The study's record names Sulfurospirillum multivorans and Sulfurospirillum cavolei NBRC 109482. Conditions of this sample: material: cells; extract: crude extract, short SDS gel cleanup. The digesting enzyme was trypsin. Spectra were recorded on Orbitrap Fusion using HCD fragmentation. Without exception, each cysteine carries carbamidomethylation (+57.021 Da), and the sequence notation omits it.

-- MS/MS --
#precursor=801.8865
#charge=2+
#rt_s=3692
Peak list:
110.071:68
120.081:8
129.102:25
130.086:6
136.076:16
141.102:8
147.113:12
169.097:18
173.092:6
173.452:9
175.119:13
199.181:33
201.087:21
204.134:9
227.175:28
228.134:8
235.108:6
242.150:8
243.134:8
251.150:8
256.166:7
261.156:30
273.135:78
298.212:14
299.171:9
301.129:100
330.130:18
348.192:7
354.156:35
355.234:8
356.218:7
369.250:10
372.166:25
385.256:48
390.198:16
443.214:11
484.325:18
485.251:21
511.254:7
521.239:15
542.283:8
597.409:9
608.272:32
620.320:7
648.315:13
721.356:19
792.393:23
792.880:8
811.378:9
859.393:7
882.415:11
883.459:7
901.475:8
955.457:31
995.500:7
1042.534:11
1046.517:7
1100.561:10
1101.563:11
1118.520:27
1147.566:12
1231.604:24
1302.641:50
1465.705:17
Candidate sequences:
1) HYALYYALSMEGGK, confident, 99%
Theoretical neutral mass: 1601.7548 Da
Precursor error: +2.3 ppm
Bond coverage: 13 of 13
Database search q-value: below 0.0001
Measured neutral mass: 1601.758 Da
Order not shown by the fragments: none
Explained peaks: 147.113 is y1+, 204.134 is y2+, 261.156 is y3+, 390.198 is y4+, 521.239 is y5+, 608.272 is y6+, 721.356 is y7+, 792.393 is y8+, 955.457 is y9+, 1118.520 is y10+, 1231.604 is y11+, 1302.641 is y12+, 1465.705 is y13+, 301.129 is b2+, 372.166 is b3+, 485.251 is b4+, 648.315 is b5+, 811.378 is b6+, 882.415 is b7+, 995.500 is b8+, 129.102 is y1-H2O+, 130.086 is y1-NH3+, 354.156 is b3-H2O+, 273.135 is a2+, 620.320 is a5+, 792.880 is prec-H2O++, 235.108 is int YA, 348.192 is int YAL, 511.254 is int YALY, 110.071 is immonium H, 136.076 is immonium Y